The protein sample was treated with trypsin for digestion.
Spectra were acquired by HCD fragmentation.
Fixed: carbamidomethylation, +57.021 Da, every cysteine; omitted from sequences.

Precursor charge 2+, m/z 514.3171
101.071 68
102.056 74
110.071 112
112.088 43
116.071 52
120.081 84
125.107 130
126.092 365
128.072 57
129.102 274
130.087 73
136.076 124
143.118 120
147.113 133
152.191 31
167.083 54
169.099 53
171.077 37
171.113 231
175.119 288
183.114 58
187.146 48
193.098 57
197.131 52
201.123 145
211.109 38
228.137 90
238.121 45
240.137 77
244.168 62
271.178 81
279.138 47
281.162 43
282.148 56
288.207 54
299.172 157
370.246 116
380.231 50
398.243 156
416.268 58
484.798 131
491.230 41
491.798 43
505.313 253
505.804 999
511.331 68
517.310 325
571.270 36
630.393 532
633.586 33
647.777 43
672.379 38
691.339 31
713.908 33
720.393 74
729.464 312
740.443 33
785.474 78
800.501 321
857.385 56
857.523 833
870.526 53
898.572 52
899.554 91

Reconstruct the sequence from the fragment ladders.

A neutral mass of 1026.620 Da follows from the precursor at m/z 514.3171 with charge 2+.

y fragments, read from the C-terminus, starting with one water and one proton (19.018):
y1 175.119: +156.101 = R
y2 288.207: +113.088 = L/I
y3 416.268: +128.061 = Q
y4 517.310: +101.042 = T
y5 630.393: +113.083 = L/I
y6 729.464: +99.071 = V
y7 800.501: +71.037 = A
y8 857.523: +57.022 = G
Step from the final y ion to the whole peptide (MH+): 170.10 = perhaps A + V, or G + L/I (order unknown)

Beginning at a proton (1.007), read the b ions from the N-terminus:
b(n) 171.113: +170.106 = perhaps A + V, or G + L/I (order unknown)
b(n) 228.137: +57.024 = G
b(n) 299.172: +71.035 = A
b(n) 398.243: +99.071 = V
b(n) 511.331: +113.088 = L/I
b(n) 740.443: +229.112 = perhaps Q + T (order unknown)
Last b ion to whole peptide (MH+, less water): 269.17 = perhaps L/I + R (order unknown)

Combined: [170.106 Da]GAVLTQLR. These steps give only the mass of each gap. L stands for leucine or isoleucine, which have the same mass.

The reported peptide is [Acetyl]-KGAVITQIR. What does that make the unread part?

170.106 Da is [Acetyl]-K, whose residues add up to 170.106.
The peptide's calculated mass is 1026.619 Da.

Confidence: 99%
Annotated peaks: 505.80 [prec-NH3++] | 857.52 [y8+] | 630.39 [y5+] | 517.31 [y4+] | 800.50 [y7+] | 729.46 [y6+] | 175.12 [y1+] | 505.31 [prec-H2O++] | 171.11 [b1+] | 299.17 [b3+] | 398.24 [b4+] | 143.12 [a1+] | 370.25 [a4+] | 228.14 [b2+] | 271.18 [a3+] | 101.07 [Q immonium] | 511.33 [b5+] | 416.27 [y3+] | 282.15 [b3-NH3+] | 288.21 [y2+] | 380.23 [b4-H2O+] | 281.16 [b3-H2O+] | 112.09 [R-NH3 immonium] | 211.11 [b2-NH3+] | 740.44 [b7+]